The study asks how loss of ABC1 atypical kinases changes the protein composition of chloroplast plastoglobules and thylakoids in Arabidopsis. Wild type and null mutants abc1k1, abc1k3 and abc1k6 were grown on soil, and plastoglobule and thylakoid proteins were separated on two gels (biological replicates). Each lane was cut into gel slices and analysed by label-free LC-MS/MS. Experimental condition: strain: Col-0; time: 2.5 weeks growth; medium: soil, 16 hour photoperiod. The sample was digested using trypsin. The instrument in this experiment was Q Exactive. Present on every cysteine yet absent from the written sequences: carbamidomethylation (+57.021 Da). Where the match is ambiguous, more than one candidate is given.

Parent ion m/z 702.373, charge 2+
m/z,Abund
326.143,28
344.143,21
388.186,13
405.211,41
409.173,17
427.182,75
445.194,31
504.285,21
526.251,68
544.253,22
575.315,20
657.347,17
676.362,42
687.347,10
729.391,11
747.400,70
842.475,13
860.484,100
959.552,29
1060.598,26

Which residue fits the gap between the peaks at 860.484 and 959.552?
Gap of 99.068 observed, consistent with residue mass 99.068 for valine (V).

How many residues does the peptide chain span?
A total of 14 residues.

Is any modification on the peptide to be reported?
Yes, it has acetylation on the N-terminus.

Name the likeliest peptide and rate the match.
{"(ac)-ATETVLATAVSNGK": 0.99}

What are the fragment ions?
405.211 = y4, 504.285 = y5, 575.315 = y6, 676.362 = y7, 747.400 = y8, 860.484 = y9, 959.552 = y10, 1060.598 = y11, 344.143 = b3, 445.194 = b4, 657.347 = b6, 388.186 = y4-NH3, 729.391 = y8-H2O, 842.475 = y9-H2O, 427.182 = b4-H2O, 526.251 = b5-H2O

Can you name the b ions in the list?
b3, b4 and b6.